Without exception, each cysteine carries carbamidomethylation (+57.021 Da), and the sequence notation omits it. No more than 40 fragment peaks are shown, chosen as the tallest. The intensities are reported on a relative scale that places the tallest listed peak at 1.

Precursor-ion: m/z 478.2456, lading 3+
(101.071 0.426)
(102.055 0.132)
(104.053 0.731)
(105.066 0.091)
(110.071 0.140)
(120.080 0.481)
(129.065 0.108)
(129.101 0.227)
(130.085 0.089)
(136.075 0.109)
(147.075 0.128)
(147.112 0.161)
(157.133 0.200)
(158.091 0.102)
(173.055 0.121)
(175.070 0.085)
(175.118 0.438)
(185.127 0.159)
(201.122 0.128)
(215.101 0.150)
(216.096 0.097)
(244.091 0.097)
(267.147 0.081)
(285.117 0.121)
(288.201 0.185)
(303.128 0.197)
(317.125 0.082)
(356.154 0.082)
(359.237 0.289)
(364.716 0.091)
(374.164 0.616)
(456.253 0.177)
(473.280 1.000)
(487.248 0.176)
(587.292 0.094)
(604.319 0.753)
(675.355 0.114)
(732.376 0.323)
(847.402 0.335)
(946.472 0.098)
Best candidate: SSQAIVDGAMNALR
Confidence: 99%
Close rivals: none
Theoretical neutral mass: 1431.7140 Da
Error: +0.7 ppm
Share of listed intensity explained: 81%
Bonds covered: 12 of 13
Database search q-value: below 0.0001
Neutral mass: 1431.715 Da
Order taken from the database: none
Annotated peaks:
* 101.071 = imm. Q
* 104.053 = imm. M
* 129.065 = internal-GA
* 147.075 = a2
* 157.133 = internal-AI-28
* 158.091 = y1-17
* 173.055 = internal-DG
* 175.070 = b2
* 175.118 = y1
* 185.127 = internal-AI
* 215.101 = internal-VD
* 216.096 = internal-SQ
* 244.091 = internal-DGA
* 285.117 = b3-18
* 288.201 = y2
* 303.128 = b3
* 317.125 = internal-AMN
* 356.154 = b4-18
* 359.237 = y3
* 374.164 = b4
* 456.253 = y4-17
* 473.280 = y4
* 487.248 = b5
* 587.292 = y5-17
* 604.319 = y5
* 675.355 = y6
* 732.376 = y7
* 847.402 = y8
* 946.472 = y9

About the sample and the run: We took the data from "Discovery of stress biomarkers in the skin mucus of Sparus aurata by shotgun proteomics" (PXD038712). This one is from Sparus aurata. Conditions of this sample: material: skin mucus; treatment: hypoxia. Protein digestion was performed with trypsin. Note that the instrument was Q Exactive.